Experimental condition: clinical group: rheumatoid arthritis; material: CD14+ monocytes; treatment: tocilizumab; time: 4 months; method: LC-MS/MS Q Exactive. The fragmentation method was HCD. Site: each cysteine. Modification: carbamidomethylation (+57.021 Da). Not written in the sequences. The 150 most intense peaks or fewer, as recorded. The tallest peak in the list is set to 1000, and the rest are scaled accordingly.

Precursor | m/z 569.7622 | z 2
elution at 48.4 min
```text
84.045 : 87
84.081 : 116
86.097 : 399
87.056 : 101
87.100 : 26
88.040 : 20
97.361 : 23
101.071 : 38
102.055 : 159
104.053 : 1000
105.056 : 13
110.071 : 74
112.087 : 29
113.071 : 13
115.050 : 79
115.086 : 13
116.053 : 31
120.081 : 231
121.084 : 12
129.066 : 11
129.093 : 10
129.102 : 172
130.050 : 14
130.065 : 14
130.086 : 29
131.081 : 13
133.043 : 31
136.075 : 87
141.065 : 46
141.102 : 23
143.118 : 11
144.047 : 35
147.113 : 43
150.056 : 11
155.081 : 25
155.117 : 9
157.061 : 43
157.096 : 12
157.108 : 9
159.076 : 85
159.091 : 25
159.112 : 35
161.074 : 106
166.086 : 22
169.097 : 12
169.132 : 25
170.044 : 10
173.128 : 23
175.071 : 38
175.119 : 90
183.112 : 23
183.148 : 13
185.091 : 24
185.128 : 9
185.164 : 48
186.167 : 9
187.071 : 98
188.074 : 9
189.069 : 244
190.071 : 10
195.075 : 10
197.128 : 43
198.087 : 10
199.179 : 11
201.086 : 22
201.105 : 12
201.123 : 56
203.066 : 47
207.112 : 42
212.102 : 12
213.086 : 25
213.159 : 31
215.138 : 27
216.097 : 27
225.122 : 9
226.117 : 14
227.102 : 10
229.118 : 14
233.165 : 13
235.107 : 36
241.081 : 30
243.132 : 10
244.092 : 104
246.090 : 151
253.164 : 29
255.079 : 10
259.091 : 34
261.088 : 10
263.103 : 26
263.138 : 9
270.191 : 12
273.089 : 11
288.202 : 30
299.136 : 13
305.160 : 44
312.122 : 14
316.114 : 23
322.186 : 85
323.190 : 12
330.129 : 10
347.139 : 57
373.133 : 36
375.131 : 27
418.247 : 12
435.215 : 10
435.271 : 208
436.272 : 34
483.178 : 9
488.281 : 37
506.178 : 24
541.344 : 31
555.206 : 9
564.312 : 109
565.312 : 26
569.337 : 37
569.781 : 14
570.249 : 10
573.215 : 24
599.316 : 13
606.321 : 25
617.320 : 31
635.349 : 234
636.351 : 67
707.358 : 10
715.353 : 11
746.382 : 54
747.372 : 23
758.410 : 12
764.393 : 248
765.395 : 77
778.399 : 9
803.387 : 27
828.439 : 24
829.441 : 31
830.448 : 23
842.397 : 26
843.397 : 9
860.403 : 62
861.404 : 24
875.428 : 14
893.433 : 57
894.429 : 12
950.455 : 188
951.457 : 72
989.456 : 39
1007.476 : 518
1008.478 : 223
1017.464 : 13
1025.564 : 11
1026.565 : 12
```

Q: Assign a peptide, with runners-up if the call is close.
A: {"MGGEEAEIRF": "99%"}

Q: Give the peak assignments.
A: 84.045 imm(E-H2O), 86.097 imm(L/I), 87.056 internal GG-CO, 87.100 imm(L/I)+i, 102.055 imm(E), 104.053 imm(M), 105.056 imm(M)+i, 112.087 imm(R-NH3), 115.050 internal GG, 120.081 imm(F), 121.084 imm(F)+i, 159.076 internal GE-CO, 161.074 a2, 166.086 y1, 187.071 internal GE, 188.074 internal GE+i, 189.069 b2, 190.071 b2+i, 201.086 internal EA, 215.138 internal EI-CO, 225.122 internal EI-H2O, 241.081 internal EE-H2O, 243.132 internal EI, 244.092 internal GGE, 246.090 b3, 259.091 internal EE, 270.191 internal IR, 305.160 y2-NH3, 316.114 internal GEE, 322.186 y2, 323.190 y2+i, 330.129 internal EEA, 347.139 a4, 373.133 internal GGEE, 375.131 b4, 418.247 y3-NH3, 435.271 y3, 436.272 y3+i, 564.312 y4, 565.312 y4+i, 635.349 y5, 636.351 y5+i, 746.382 y6-H2O, 747.372 y6-NH3, 764.393 y6, 765.395 y6+i, 875.428 y7-H2O, 893.433 y7, 894.429 y7+i, 950.455 y8, 951.457 y8+i, 1007.476 y9, 1008.478 y9+i

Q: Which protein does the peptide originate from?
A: ATP-dependent RNA helicase A (DHX9, Q08211), residues 930 to 939.

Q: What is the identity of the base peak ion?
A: m/z 104.053 represents imm(M), namely the immonium ion of methionine.